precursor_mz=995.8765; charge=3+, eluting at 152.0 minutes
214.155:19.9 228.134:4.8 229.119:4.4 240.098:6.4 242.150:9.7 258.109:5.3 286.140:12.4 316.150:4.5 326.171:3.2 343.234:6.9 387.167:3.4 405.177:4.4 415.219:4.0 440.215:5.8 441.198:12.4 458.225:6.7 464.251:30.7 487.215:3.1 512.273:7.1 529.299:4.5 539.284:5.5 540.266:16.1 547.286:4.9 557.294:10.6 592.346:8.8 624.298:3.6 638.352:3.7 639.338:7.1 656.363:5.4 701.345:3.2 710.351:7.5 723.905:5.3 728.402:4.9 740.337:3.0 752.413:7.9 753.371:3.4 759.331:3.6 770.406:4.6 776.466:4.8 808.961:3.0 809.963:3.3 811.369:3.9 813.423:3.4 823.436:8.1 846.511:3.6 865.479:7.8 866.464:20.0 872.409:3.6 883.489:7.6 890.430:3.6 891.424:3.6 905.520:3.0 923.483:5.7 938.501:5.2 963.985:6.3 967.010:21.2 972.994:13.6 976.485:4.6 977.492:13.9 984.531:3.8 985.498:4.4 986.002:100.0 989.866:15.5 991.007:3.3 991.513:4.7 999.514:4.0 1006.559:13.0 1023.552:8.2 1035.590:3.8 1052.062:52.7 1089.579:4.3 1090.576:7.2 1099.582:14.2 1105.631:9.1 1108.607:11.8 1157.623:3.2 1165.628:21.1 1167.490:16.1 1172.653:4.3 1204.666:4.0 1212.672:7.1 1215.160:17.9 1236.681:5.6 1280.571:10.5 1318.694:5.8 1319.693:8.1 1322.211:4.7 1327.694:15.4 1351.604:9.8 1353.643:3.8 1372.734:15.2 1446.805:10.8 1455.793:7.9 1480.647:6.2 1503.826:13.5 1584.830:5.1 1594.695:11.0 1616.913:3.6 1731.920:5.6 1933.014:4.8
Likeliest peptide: QITDVVNIGIGGSDLGPLMVTEALKPYGK - confident
Chemical formula: C133H221N33O42S
Monoisotopic mass: 2984.5893 Da
Precursor mass error: +6.2 ppm
Backbone bonds with an ion: 18 of 28
Protein: Glucose-6-phosphate isomerase (Pgi, P52029)
Residues: 153-181
Measured neutral mass: 2984.608 Da
Order not shown by the fragments: Q1-I2, G12-D14, P17-M19, T21-E22, A23-L24, P26-K29
Peaks accounted for: 1052.06 y21++ | 464.25 y4 | 967.01 y19++ | 1165.63 y23++ | 214.16 a2 | 1215.16 y24++ | 540.27 b5-NH3 | 989.87 prec-H2O+++ | 1372.73 y27++ | 1503.83 y14 | 1006.56 y9 | 441.20 b4-NH3 | 286.14 internal DLG | 1108.61 y22++ | 1446.81 y13 | 557.29 b5 | 242.15 b2 | 1105.63 y10 | 592.35 y5 | 1023.55 y20++ | 752.41 y14++ | 865.48 b8-H2O | 883.49 b8 | 639.34 b6-NH3 | 458.23 b4 | 440.22 b4-H2O | 923.48 b9-NH3 | 539.28 b5-H2O | 656.36 b6 | 723.91 y13++ | 938.50 y18++ | 228.13 internal NI | 776.47 y7 | 1933.01 y19 | 1322.21 y26++ | 770.41 b7 | 316.15 internal TDV | 529.30 a5 | 229.12 internal DL | 415.22 internal TDVV | 1035.59 b10-H2O | 638.35 b6-H2O | 1616.91 y15 | 326.17 b3-NH3 | 808.96 y15++

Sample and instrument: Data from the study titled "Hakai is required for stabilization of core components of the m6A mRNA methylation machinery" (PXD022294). Species sampled: Drosophila melanogaster. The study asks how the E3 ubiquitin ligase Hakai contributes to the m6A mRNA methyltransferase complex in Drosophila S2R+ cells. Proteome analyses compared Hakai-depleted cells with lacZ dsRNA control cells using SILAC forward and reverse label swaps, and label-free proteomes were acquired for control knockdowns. Protease for the digest: trypsin. Fragmentation was carried out by HCD, with Q Exactive Plus as the instrument.